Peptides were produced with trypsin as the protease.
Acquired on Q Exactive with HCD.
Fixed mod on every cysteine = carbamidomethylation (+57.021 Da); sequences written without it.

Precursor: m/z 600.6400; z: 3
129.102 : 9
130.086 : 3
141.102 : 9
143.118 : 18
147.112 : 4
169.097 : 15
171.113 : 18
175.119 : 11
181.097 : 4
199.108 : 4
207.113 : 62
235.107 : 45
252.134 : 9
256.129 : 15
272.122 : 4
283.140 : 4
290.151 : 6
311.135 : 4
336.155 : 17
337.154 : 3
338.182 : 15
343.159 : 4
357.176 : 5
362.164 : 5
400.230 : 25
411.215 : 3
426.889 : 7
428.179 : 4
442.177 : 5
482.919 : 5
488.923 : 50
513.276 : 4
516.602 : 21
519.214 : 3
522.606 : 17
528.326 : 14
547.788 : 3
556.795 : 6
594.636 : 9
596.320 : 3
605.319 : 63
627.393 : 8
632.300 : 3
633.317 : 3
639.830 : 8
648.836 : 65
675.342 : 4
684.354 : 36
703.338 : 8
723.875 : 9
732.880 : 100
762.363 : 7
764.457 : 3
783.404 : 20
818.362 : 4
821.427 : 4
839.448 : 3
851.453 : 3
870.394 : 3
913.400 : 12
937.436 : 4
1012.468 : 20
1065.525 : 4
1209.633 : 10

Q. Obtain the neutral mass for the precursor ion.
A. It is 1798.898 Da, since (m/z − 1.00728) × 3 gives that value.

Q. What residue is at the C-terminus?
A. R = arginine.

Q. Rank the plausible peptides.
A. SFTPASPSSSSHVKPQR (0.99)

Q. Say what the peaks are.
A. {"141.102": "int(PA-CO)", "169.097": "int(PA)", "171.113": "int(TP-CO)", "175.119": "y1+", "181.097": "int(TP-H2O)", "199.108": "int(TP)", "207.113": "a2+", "235.107": "b2+", "256.129": "int(PAS)", "272.122": "int(SPS)", "336.155": "b3+", "343.159": "int(ASPS)", "357.176": "int(TPAS)", "400.230": "y3+", "488.923": "y14+++", "513.276": "y9++", "522.606": "y15+++", "528.326": "y4+", "547.788": "y10-H2O++", "556.795": "y10++", "594.636": "p-H2O+++", "596.320": "y11-H2O++", "605.319": "y11++", "627.393": "y5+", "639.830": "y12-H2O++", "648.836": "y12++", "684.354": "y13++", "723.875": "y14-H2O++", "732.880": "y14++", "764.457": "y6+", "783.404": "y15++", "1209.633": "y11+"}